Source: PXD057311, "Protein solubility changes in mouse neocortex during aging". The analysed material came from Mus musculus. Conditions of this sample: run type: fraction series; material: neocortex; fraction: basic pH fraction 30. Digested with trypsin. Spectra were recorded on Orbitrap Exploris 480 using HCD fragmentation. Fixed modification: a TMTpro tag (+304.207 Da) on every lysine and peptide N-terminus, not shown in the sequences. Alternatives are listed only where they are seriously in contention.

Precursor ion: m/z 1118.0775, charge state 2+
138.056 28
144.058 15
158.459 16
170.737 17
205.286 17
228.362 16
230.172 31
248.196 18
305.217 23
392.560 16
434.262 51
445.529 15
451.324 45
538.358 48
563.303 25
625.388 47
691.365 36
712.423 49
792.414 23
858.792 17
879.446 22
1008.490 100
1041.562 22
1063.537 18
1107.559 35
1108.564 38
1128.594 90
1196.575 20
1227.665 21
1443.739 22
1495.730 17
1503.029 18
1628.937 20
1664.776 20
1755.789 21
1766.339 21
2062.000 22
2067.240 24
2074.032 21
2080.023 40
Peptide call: EEQTSEVSSNQSSSK, very strong
PTMs: only the fixed ones
Chemical formula: C78[13C]14H153N21[15N]4O38
Precursor mass error: +11.0 ppm
Explained intensity: 60%
Bonds covered: 12 of 14
Protein match: Trafficking protein particle complex subunit 12 (Trappc12, Q8K2L8)
Protein positions: 183-197
Organism: Mus musculus
Precursor neutral mass: 2234.140 Da
Stretches of unproven order: S9-Q11
Marked peaks: y1 451.324, y2 538.358, y3 625.388, y4 712.423, y7 1041.562, y8 1128.594, y9 1227.665, y11 1443.739, b1 434.262, b2 563.303, b3 691.365, b4 792.414, b5 879.446, b6 1008.490, b7 1107.559, intact tag 305.217, b7+i 1108.564